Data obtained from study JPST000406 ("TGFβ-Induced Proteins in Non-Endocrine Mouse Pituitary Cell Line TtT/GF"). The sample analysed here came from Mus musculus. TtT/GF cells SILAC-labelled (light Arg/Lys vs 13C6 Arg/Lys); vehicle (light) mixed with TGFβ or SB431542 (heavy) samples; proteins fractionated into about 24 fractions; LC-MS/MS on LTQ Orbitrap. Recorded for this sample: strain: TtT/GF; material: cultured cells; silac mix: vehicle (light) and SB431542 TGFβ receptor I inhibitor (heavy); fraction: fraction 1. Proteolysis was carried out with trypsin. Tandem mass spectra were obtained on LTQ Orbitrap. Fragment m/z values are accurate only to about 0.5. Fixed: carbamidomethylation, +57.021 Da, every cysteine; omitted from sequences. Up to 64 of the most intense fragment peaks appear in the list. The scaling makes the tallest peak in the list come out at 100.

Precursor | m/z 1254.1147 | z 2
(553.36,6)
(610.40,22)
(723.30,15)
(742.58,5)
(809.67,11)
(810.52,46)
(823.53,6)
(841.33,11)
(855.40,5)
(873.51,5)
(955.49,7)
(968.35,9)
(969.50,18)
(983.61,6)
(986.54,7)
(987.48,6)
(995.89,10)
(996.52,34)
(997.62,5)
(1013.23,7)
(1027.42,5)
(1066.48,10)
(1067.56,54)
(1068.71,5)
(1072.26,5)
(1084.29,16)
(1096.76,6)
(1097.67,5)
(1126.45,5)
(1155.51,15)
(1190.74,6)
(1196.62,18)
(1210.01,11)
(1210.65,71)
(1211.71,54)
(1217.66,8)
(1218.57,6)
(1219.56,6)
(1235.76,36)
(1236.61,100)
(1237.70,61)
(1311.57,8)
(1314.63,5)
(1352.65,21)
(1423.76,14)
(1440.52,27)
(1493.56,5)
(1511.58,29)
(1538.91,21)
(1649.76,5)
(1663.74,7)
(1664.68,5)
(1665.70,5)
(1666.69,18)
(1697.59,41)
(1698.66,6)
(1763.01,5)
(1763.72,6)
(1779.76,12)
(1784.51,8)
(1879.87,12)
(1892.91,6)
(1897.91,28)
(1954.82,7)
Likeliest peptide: AVEEGELLQDAVGEAWSLGSSEPK(+6)
Assignment confidence: confident
Other candidates: none close
PTMs: a heavy SILAC label on K24
Calculated mass: 2506.2171 Da
Precursor mass error: -0.9 ppm
Matched intensity: 61%
Bond coverage: 13 of 23
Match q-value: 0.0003
From protein: Nestin (Nes, Q6P5H2)
Neutral mass: 2506.215 Da
Order not shown by the fragments: A1-E6, V12-G13, S20-K24
Peak assignments:
553.36 y5
610.40 y6
723.30 y7
810.52 y8
823.53 b8-H2O
841.33 b8
969.50 b9
996.52 y9
997.62 y9 13C
1066.48 b10-H2O
1067.56 y10
1068.71 y10 13C
1084.29 b10
1155.51 b11
1196.62 y11
1236.61 b12-H2O or y12-NH3
1311.57 b13
1352.65 y13
1423.76 y14
1440.52 b14
1493.56 b15-H2O
1511.58 b15
1538.91 y15
1649.76 y16-NH3
1666.69 y16
1697.59 b16
1698.66 b16 13C
1779.76 y17
1879.87 b18-H2O
1892.91 y18
1897.91 b18
1954.82 b19